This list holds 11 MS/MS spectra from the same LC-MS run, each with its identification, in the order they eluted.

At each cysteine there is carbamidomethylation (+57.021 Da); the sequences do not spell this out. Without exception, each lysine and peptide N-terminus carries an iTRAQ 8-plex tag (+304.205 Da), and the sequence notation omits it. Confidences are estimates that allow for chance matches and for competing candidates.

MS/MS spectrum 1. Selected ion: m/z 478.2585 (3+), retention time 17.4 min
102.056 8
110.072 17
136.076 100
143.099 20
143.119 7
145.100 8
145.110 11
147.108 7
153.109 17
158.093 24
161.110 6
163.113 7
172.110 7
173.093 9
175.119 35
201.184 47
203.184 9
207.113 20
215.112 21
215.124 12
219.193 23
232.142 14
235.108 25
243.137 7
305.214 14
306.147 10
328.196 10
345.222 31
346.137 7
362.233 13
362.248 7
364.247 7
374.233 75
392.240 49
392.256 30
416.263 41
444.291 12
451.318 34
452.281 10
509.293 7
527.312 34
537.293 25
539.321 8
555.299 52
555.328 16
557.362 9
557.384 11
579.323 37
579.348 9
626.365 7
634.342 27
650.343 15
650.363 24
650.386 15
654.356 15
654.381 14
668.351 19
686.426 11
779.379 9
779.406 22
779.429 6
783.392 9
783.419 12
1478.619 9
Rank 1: SYVEAYAIGR
Conf.: 0.99
Elemental formula: C58[13C]7H101N16[15N]O19
Calculated monoisotopic mass: 1431.7665 Da
Labelled peaks:
102.056 8 imm E
110.072 17 ?
136.076 100 imm Y
143.099 20 ?
143.119 7 ?
145.100 8 ?
145.110 11 ?
147.108 7 ?
153.109 17 ?
158.093 24 y1-NH3+
161.110 6 ?
163.113 7 ?
172.110 7 ?
173.093 9 ?
175.119 35 y1+
201.184 47 ?
203.184 9 ?
207.113 20 int. AY-CO
215.112 21 y2-NH3+
215.124 12 ?
219.193 23 ?
232.142 14 y2+
235.108 25 int. AY
243.137 7 ?
305.214 14 cleaved tag
306.147 10 int. AYA
328.196 10 y3-NH3+
345.222 31 y3+
346.137 7 ?
362.233 13 ?
362.248 7 ?
364.247 7 a1+
374.233 75 ?
392.240 49 b1+
392.256 30 ?
416.263 41 y4+
444.291 12 ?
451.318 34 ?
452.281 10 ?
509.293 7 ?
527.312 34 a2+
537.293 25 b2-H2O+
539.321 8 ?
555.299 52 b2+
555.328 16 ?
557.362 9 ?
557.384 11 ?
579.323 37 y5+
579.348 9 ?
626.365 7 ?
634.342 27 ?
650.343 15 ?
650.363 24 y6+
650.386 15 ?
654.356 15 ?
654.381 14 b3+
668.351 19 ?
686.426 11 ?
779.379 9 ?
779.406 22 y7+
779.429 6 ?
783.392 9 ?
783.419 12 b4+
1478.619 9 ?

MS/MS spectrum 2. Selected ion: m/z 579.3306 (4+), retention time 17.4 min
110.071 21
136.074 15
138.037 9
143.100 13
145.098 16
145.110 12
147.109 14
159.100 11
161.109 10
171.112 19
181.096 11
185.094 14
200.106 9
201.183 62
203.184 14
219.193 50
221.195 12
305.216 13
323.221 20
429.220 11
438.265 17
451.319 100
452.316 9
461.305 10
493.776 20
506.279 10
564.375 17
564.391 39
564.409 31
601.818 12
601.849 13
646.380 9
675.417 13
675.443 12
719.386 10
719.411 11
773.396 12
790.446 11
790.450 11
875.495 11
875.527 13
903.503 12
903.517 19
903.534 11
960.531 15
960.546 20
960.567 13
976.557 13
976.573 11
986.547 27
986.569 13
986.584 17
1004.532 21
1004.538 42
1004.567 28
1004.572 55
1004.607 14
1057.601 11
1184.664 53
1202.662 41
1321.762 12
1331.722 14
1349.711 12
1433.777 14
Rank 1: REEALTPTFTTAQLK
Conf.: 0.99
Elemental formula: C89[13C]14H172N26[15N]2O31
Calculated monoisotopic mass: 2313.3154 Da
Labelled peaks:
110.071 21 ?
136.074 15 ?
138.037 9 ?
143.100 13 ?
145.098 16 ?
145.110 12 ?
147.109 14 ?
159.100 11 ?
161.109 10 ?
171.112 19 ?
181.096 11 ?
185.094 14 ?
200.106 9 ?
201.183 62 ?
203.184 14 ?
219.193 50 ?
221.195 12 ?
305.216 13 cleaved tag
323.221 20 ?
429.220 11 ?
438.265 17 ?
451.319 100 y1+
452.316 9 ?
461.305 10 ?
493.776 20 b6-H2O++
506.279 10 ?
564.375 17 ?
564.391 39 ?
564.409 31 y2+
601.818 12 ?
601.849 13 b8++
646.380 9 ?
675.417 13 ?
675.443 12 y3-NH3+
719.386 10 ?
719.411 11 b3+
773.396 12 b4-NH3+
790.446 11 b4+
790.450 11 ?
875.495 11 ?
875.527 13 a5+
903.503 12 ?
903.517 19 b5+
903.534 11 ?
960.531 15 ?
960.546 20 ?
960.567 13 ?
976.557 13 ?
976.573 11 a6+
986.547 27 b6-H2O+
986.569 13 ?
986.584 17 ?
1004.532 21 ?
1004.538 42 ?
1004.567 28 b6+
1004.572 55 ?
1004.607 14 ?
1057.601 11 ?
1184.664 53 b8-H2O+
1202.662 41 b8+
1321.762 12 ?
1331.722 14 b9-H2O+
1349.711 12 b9+
1433.777 14 b10-NH3+

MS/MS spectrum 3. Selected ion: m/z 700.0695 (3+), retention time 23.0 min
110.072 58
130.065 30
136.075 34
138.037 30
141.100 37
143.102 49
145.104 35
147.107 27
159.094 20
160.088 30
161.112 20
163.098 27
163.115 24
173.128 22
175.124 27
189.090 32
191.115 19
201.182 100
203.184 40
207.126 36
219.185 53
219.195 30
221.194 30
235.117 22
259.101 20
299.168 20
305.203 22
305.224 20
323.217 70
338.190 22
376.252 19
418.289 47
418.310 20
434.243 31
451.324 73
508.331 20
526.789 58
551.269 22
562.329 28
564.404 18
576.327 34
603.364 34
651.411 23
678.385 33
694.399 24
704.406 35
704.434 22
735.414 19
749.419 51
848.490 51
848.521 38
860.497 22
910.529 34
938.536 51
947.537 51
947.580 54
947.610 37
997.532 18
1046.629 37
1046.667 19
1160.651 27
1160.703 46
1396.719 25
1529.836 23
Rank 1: LGQTPHNVVVAQVLYR
Conf.: 0.99
Elemental formula: C88[13C]7H156N27[15N]O25
Calculated monoisotopic mass: 2097.2002 Da
Labelled peaks:
110.072 58 imm H
130.065 30 ?
136.075 34 imm Y
138.037 30 ?
141.100 37 ?
143.102 49 ?
145.104 35 ?
147.107 27 ?
159.094 20 ?
160.088 30 ?
161.112 20 ?
163.098 27 ?
163.115 24 ?
173.128 22 ?
175.124 27 ?
189.090 32 ?
191.115 19 ?
201.182 100 ?
203.184 40 ?
207.126 36 ?
219.185 53 ?
219.195 30 ?
221.194 30 ?
235.117 22 ?
259.101 20 ?
299.168 20 int. VAQ
305.203 22 ?
305.224 20 ?
323.217 70 ?
338.190 22 ?
376.252 19 ?
418.289 47 b1+
418.310 20 ?
434.243 31 y3-NH3+
451.324 73 ?
508.331 20 ?
526.789 58 b7++
551.269 22 ?
562.329 28 ?
564.404 18 ?
576.327 34 b8++
603.364 34 b3+
651.411 23 ?
678.385 33 y5+
694.399 24 p-NH3+++
704.406 35 ?
704.434 22 b4+
735.414 19 ?
749.419 51 y6+
848.490 51 y7+
848.521 38 ?
860.497 22 ?
910.529 34 a6+
938.536 51 b6+
947.537 51 ?
947.580 54 y8+
947.610 37 ?
997.532 18 ?
1046.629 37 y9+
1046.667 19 ?
1160.651 27 y10+
1160.703 46 ?
1396.719 25 ?
1529.836 23 ?

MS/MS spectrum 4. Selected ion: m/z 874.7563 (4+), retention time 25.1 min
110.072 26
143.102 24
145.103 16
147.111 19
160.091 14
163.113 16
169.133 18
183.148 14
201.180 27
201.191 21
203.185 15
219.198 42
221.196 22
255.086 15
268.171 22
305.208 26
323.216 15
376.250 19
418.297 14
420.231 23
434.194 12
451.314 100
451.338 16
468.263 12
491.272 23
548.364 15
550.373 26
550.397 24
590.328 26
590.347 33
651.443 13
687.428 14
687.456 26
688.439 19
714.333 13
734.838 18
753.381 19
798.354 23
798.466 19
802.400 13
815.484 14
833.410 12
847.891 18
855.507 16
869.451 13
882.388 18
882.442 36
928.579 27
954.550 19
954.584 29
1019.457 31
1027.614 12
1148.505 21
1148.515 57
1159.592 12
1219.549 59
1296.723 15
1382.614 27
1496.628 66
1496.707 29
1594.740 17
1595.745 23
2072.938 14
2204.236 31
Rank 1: ADVPPAVPVAAPIADGSTPSLVADKPK
Conf.: 0.90
Elemental formula: C137[13C]21H263N38[15N]3O46
Calculated monoisotopic mass: 3495.0116 Da
Labelled peaks:
110.072 26 ?
143.102 24 ?
145.103 16 ?
147.111 19 ?
160.091 14 ?
163.113 16 ?
169.133 18 ?
183.148 14 ?
201.180 27 ?
201.191 21 ?
203.185 15 ?
219.198 42 ?
221.196 22 ?
255.086 15 ?
268.171 22 ?
305.208 26 cleaved tag
323.216 15 ?
376.250 19 b1+
418.297 14 ?
420.231 23 ?
434.194 12 ?
451.314 100 y1+
451.338 16 ?
468.263 12 ?
491.272 23 b2+
548.364 15 y2+
550.373 26 ?
550.397 24 ?
590.328 26 ?
590.347 33 b3+
651.443 13 ?
687.428 14 ?
687.456 26 ?
688.439 19 ?
714.333 13 ?
734.838 18 ?
753.381 19 ?
798.354 23 ?
798.466 19 ?
802.400 13 ?
815.484 14 ?
833.410 12 ?
847.891 18 ?
855.507 16 ?
869.451 13 ?
882.388 18 ?
882.442 36 ?
928.579 27 ?
954.550 19 b7+
954.584 29 ?
1019.457 31 ?
1027.614 12 ?
1148.505 21 ?
1148.515 57 ?
1159.592 12 ?
1219.549 59 ?
1296.723 15 ?
1382.614 27 ?
1496.628 66 ?
1496.707 29 ?
1594.740 17 ?
1595.745 23 ?
2072.938 14 ?
2204.236 31 y16+

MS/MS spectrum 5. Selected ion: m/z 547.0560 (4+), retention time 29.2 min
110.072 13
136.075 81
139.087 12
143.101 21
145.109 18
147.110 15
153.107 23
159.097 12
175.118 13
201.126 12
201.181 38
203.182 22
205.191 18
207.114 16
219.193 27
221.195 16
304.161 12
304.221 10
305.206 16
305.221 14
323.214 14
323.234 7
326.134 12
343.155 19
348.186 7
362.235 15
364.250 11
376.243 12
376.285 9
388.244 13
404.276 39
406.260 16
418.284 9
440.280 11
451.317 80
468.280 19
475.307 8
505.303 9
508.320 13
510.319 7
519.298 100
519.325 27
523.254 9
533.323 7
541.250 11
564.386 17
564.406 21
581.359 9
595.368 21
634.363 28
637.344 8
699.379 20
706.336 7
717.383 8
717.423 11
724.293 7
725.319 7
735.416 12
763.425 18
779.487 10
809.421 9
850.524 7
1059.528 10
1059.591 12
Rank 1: VDPTLNDLYASQLK
Conf.: 0.90
Elemental formula: C84[13C]14H161N23[15N]2O30
Calculated monoisotopic mass: 2184.2252 Da
Labelled peaks:
110.072 13 ?
136.075 81 imm Y
139.087 12 ?
143.101 21 ?
145.109 18 ?
147.110 15 ?
153.107 23 ?
159.097 12 ?
175.118 13 ?
201.126 12 ?
201.181 38 ?
203.182 22 ?
205.191 18 ?
207.114 16 ?
219.193 27 ?
221.195 16 ?
304.161 12 ?
304.221 10 ?
305.206 16 ?
305.221 14 ?
323.214 14 ?
323.234 7 ?
326.134 12 ?
343.155 19 ?
348.186 7 ?
362.235 15 ?
364.250 11 ?
376.243 12 ?
376.285 9 a1+
388.244 13 ?
404.276 39 b1+
406.260 16 ?
418.284 9 ?
440.280 11 ?
451.317 80 y1+
468.280 19 ?
475.307 8 ?
505.303 9 ?
508.320 13 ?
510.319 7 ?
519.298 100 b2+
519.325 27 ?
523.254 9 ?
533.323 7 ?
541.250 11 ?
564.386 17 ?
564.406 21 y2+
581.359 9 ?
595.368 21 ?
634.363 28 ?
637.344 8 ?
699.379 20 ?
706.336 7 ?
717.383 8 ?
717.423 11 ?
724.293 7 ?
725.319 7 ?
735.416 12 ?
763.425 18 ?
779.487 10 y4+
809.421 9 ?
850.524 7 y5+
1059.528 10 ?
1059.591 12 ?

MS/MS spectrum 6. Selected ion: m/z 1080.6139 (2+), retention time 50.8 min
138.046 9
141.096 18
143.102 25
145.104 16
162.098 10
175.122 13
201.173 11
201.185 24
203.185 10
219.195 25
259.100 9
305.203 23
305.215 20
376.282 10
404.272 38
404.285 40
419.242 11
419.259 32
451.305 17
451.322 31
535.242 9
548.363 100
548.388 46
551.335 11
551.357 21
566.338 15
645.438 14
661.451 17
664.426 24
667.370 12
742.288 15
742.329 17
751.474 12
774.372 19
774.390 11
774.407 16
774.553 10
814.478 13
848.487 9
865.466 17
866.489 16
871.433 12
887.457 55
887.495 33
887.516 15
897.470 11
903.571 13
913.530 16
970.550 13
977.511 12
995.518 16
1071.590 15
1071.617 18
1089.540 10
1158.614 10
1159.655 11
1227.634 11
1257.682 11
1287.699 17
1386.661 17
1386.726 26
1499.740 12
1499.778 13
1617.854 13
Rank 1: VFISDEFDELLPK
Conf.: 0.99
Elemental formula: C87[13C]14H158N20[15N]2O29
Calculated monoisotopic mass: 2159.1975 Da
Labelled peaks:
138.046 9 ?
141.096 18 ?
143.102 25 ?
145.104 16 ?
162.098 10 ?
175.122 13 ?
201.173 11 ?
201.185 24 ?
203.185 10 ?
219.195 25 ?
259.100 9 ?
305.203 23 ?
305.215 20 ?
376.282 10 a1+
404.272 38 ?
404.285 40 b1+
419.242 11 ?
419.259 32 ?
451.305 17 ?
451.322 31 y1+
535.242 9 ?
548.363 100 y2+
548.388 46 ?
551.335 11 ?
551.357 21 b2+
566.338 15 ?
645.438 14 ?
661.451 17 y3+
664.426 24 b3+
667.370 12 ?
742.288 15 ?
742.329 17 ?
751.474 12 b4+
774.372 19 ?
774.390 11 ?
774.407 16 ?
774.553 10 y4+
814.478 13 ?
848.487 9 b5-H2O+
865.466 17 ?
866.489 16 b5+
871.433 12 ?
887.457 55 ?
887.495 33 ?
887.516 15 ?
897.470 11 ?
903.571 13 y5+
913.530 16 ?
970.550 13 ?
977.511 12 b6-H2O+
995.518 16 b6+
1071.590 15 p-H2O++
1071.617 18 ?
1089.540 10 ?
1158.614 10 ?
1159.655 11 ?
1227.634 11 ?
1257.682 11 ?
1287.699 17 ?
1386.661 17 b9+
1386.726 26 ?
1499.740 12 b10+
1499.778 13 ?
1617.854 13 ?
Likely co-fragmented peptide: NPEEIPWGSAGADIIVESTGVFTDK (3+, m/z 1080.91): y2+ (566.338) | b4+ (774.390) | y5+ (913.530) | y6+ (970.550) | y10+ (1386.726)

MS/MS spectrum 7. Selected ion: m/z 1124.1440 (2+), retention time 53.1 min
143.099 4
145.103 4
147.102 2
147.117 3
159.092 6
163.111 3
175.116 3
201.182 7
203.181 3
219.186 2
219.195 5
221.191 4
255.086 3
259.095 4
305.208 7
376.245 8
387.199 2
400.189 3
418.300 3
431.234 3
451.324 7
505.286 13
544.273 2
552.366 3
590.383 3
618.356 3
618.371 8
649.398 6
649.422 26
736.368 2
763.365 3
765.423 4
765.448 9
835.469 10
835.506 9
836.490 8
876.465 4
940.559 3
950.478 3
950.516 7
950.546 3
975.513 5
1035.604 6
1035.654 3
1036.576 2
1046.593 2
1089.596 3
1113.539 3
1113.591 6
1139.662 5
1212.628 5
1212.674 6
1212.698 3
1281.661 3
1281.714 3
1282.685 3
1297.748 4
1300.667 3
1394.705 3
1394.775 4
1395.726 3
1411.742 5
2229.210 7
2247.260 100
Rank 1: AELFANYVSIWPTK
Conf.: 0.99
Elemental formula: C93[13C]14H163N23[15N]2O27
Calculated monoisotopic mass: 2246.2561 Da
Labelled peaks:
143.099 4 ?
145.103 4 ?
147.102 2 ?
147.117 3 ?
159.092 6 imm W
163.111 3 ?
175.116 3 ?
201.182 7 ?
203.181 3 ?
219.186 2 ?
219.195 5 ?
221.191 4 ?
255.086 3 ?
259.095 4 ?
305.208 7 ?
376.245 8 b1+
387.199 2 ?
400.189 3 ?
418.300 3 ?
431.234 3 ?
451.324 7 y1+
505.286 13 b2+
544.273 2 ?
552.366 3 y2+
590.383 3 a3+
618.356 3 ?
618.371 8 b3+
649.398 6 ?
649.422 26 y3+
736.368 2 ?
763.365 3 ?
765.423 4 ?
765.448 9 b4+
835.469 10 ?
835.506 9 y4+
836.490 8 b5+
876.465 4 ?
940.559 3 ?
950.478 3 ?
950.516 7 b6+
950.546 3 ?
975.513 5 ?
1035.604 6 y6+
1035.654 3 ?
1036.576 2 ?
1046.593 2 ?
1089.596 3 ?
1113.539 3 ?
1113.591 6 b7+
1139.662 5 ?
1212.628 5 ?
1212.674 6 b8+
1212.698 3 ?
1281.661 3 b9-H2O+
1281.714 3 ?
1282.685 3 b9-NH3+
1297.748 4 y8+
1300.667 3 ?
1394.705 3 ?
1394.775 4 b10-H2O+
1395.726 3 b10-NH3+
1411.742 5 ?
2229.210 7 ?
2247.260 100 p+

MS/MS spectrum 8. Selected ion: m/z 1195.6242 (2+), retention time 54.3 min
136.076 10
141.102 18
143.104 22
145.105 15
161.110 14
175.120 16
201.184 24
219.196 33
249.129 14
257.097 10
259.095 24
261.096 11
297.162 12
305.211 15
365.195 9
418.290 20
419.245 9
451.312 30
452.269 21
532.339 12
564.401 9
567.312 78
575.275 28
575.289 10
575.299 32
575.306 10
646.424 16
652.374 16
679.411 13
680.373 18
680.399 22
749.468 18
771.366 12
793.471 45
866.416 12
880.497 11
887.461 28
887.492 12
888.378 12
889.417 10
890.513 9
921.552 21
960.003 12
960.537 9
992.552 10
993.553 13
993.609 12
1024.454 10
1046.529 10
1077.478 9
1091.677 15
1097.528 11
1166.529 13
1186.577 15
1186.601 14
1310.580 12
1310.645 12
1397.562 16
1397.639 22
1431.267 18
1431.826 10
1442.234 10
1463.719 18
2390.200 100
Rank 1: FDILSLSGSFMPTDNQGTR
Conf.: 0.99
Elemental formula: C97[13C]7H164N27[15N]O34S
Calculated monoisotopic mass: 2389.1891 Da
Labelled peaks:
136.076 10 ?
141.102 18 ?
143.104 22 ?
145.105 15 ?
161.110 14 ?
175.120 16 y1+
201.184 24 ?
219.196 33 ?
249.129 14 ?
257.097 10 ?
259.095 24 ?
261.096 11 ?
297.162 12 ?
305.211 15 ?
365.195 9 ?
418.290 20 ?
419.245 9 ?
451.312 30 ?
452.269 21 ?
532.339 12 ?
564.401 9 ?
567.312 78 b2+
575.275 28 ?
575.289 10 y5+
575.299 32 ?
575.306 10 ?
646.424 16 ?
652.374 16 ?
679.411 13 ?
680.373 18 ?
680.399 22 b3+
749.468 18 ?
771.366 12 ?
793.471 45 b4+
866.416 12 ?
880.497 11 b5+
887.461 28 ?
887.492 12 ?
888.378 12 ?
889.417 10 ?
890.513 9 ?
921.552 21 ?
960.003 12 ?
960.537 9 ?
992.552 10 ?
993.553 13 ?
993.609 12 b6+
1024.454 10 ?
1046.529 10 ?
1077.478 9 ?
1091.677 15 ?
1097.528 11 ?
1166.529 13 y10+
1186.577 15 ?
1186.601 14 p-H2O++
1310.580 12 y12+
1310.645 12 ?
1397.562 16 ?
1397.639 22 y13+
1431.267 18 ?
1431.826 10 ?
1442.234 10 ?
1463.719 18 ?
2390.200 100 p+

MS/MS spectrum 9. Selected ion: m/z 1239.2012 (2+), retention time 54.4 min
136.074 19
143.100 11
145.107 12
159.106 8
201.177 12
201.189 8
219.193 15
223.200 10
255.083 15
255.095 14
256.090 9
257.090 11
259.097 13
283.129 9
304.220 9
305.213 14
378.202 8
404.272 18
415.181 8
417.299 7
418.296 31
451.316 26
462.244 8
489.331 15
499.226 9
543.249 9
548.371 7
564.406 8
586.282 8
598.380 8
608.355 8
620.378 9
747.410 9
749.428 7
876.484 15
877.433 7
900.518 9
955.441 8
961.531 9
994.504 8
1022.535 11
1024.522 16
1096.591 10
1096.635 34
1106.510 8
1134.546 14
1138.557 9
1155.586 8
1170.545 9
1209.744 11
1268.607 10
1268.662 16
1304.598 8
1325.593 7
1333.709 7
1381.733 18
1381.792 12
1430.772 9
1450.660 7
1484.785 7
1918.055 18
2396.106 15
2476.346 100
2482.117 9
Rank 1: LAMQEFMILPVGASSFK
Conf.: 0.99
Elemental formula: C100[13C]14H185N25[15N]2O29S2
Calculated monoisotopic mass: 2476.3683 Da
Labelled peaks:
136.074 19 ?
143.100 11 ?
145.107 12 ?
159.106 8 ?
201.177 12 ?
201.189 8 ?
219.193 15 ?
223.200 10 ?
255.083 15 ?
255.095 14 ?
256.090 9 ?
257.090 11 ?
259.097 13 ?
283.129 9 ?
304.220 9 ?
305.213 14 cleaved tag
378.202 8 ?
404.272 18 ?
415.181 8 ?
417.299 7 ?
418.296 31 b1+
451.316 26 y1+
462.244 8 ?
489.331 15 b2+
499.226 9 ?
543.249 9 ?
548.371 7 ?
564.406 8 ?
586.282 8 ?
598.380 8 y2+
608.355 8 ?
620.378 9 b3+
747.410 9 ?
749.428 7 ?
876.484 15 ?
877.433 7 ?
900.518 9 y6+
955.441 8 ?
961.531 9 ?
994.504 8 ?
1022.535 11 ?
1024.522 16 ?
1096.591 10 ?
1096.635 34 y8+
1106.510 8 ?
1134.546 14 ?
1138.557 9 b7-NH3+
1155.586 8 b7+
1170.545 9 ?
1209.744 11 ?
1268.607 10 ?
1268.662 16 b8+
1304.598 8 ?
1325.593 7 ?
1333.709 7 ?
1381.733 18 b9+
1381.792 12 ?
1430.772 9 ?
1450.660 7 ?
1484.785 7 ?
1918.055 18 ?
2396.106 15 ?
2476.346 100 ?
2482.117 9 ?

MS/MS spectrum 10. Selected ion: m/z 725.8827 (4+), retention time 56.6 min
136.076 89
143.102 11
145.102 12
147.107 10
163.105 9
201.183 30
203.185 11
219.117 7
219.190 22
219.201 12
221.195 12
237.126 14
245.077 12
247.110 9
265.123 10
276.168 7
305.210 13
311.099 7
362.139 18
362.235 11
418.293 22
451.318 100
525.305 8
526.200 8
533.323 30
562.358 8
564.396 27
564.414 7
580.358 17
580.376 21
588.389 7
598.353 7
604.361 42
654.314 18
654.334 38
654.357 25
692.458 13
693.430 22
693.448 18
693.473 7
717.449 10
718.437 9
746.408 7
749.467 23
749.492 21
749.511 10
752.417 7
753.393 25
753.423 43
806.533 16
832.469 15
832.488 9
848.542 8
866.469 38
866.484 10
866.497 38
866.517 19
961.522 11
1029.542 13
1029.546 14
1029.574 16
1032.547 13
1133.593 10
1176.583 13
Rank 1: GYEVLYM(ox)VDAIDEYAVGQLK
Conf.: 0.99
Elemental formula: C118[13C]14H206N28[15N]2O40S
Calculated monoisotopic mass: 2899.5139 Da
Labelled peaks:
136.076 89 imm Y
143.102 11 ?
145.102 12 ?
147.107 10 ?
163.105 9 ?
201.183 30 ?
203.185 11 ?
219.117 7 ?
219.190 22 ?
219.201 12 ?
221.195 12 ?
237.126 14 ?
245.077 12 ?
247.110 9 ?
265.123 10 ?
276.168 7 ?
305.210 13 cleaved tag
311.099 7 ?
362.139 18 int. M(ox)VD
362.235 11 b1+
418.293 22 ?
451.318 100 y1+
525.305 8 b2+
526.200 8 ?
533.323 30 y7-NH3++
562.358 8 ?
564.396 27 y2+
564.414 7 ?
580.358 17 ?
580.376 21 ?
588.389 7 ?
598.353 7 ?
604.361 42 ?
654.314 18 ?
654.334 38 b3+
654.357 25 ?
692.458 13 y3+
693.430 22 ?
693.448 18 ?
693.473 7 ?
717.449 10 ?
718.437 9 ?
746.408 7 ?
749.467 23 ?
749.492 21 y4+
749.511 10 ?
752.417 7 ?
753.393 25 ?
753.423 43 b4+
806.533 16 ?
832.469 15 ?
832.488 9 ?
848.542 8 y5+
866.469 38 ?
866.484 10 ?
866.497 38 b5+
866.517 19 ?
961.522 11 ?
1029.542 13 ?
1029.546 14 b6+
1029.574 16 ?
1032.547 13 ?
1133.593 10 ?
1176.583 13 b7+

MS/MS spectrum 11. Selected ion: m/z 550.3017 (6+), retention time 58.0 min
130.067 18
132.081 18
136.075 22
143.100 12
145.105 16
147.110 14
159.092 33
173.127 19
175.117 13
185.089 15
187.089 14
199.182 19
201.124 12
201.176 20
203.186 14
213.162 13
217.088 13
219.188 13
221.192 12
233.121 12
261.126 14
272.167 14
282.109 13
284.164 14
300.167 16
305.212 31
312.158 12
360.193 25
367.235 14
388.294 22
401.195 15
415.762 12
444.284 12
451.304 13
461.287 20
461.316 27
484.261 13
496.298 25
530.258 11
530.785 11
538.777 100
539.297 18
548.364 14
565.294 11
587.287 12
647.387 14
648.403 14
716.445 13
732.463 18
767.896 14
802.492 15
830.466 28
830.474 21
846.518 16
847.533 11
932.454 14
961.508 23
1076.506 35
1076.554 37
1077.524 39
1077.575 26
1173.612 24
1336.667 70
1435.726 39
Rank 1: RPASNMDPYVVTSLIADTTILWKP
Conf.: 0.90
Elemental formula: C136[13C]14H242N36[15N]2O42S
Calculated monoisotopic mass: 3295.8100 Da
Labelled peaks:
130.067 18 ?
132.081 18 ?
136.075 22 imm Y
143.100 12 ?
145.105 16 ?
147.110 14 ?
159.092 33 imm W
173.127 19 ?
175.117 13 ?
185.089 15 ?
187.089 14 ?
199.182 19 ?
201.124 12 ?
201.176 20 ?
203.186 14 ?
213.162 13 ?
217.088 13 ?
219.188 13 ?
221.192 12 ?
233.121 12 ?
261.126 14 ?
272.167 14 ?
282.109 13 ?
284.164 14 ?
300.167 16 ?
305.212 31 cleaved tag
312.158 12 ?
360.193 25 int. PYV
367.235 14 ?
388.294 22 ?
401.195 15 ?
415.762 12 y4-NH3++
444.284 12 ?
451.304 13 ?
461.287 20 ?
461.316 27 b1+
484.261 13 ?
496.298 25 ?
530.258 11 b7-NH3++
530.785 11 ?
538.777 100 b7++
539.297 18 ?
548.364 14 y2+
565.294 11 ?
587.287 12 ?
647.387 14 ?
648.403 14 ?
716.445 13 b4+
732.463 18 ?
767.896 14 b11++
802.492 15 ?
830.466 28 ?
830.474 21 b5+
846.518 16 ?
847.533 11 y4+
932.454 14 ?
961.508 23 b6+
1076.506 35 ?
1076.554 37 b7+
1077.524 39 ?
1077.575 26 ?
1173.612 24 b8+
1336.667 70 b9+
1435.726 39 b10+

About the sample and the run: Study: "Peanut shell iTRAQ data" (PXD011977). Derived from Arachis hypogaea. Conditions of this sample: run type: fraction series; material: shell; extract: high-pH reversed-phase peptide fraction; itraq channels: mixed treatment conditions. Proteins were proteolysed with trypsin. Instrument: TripleTOF 5600.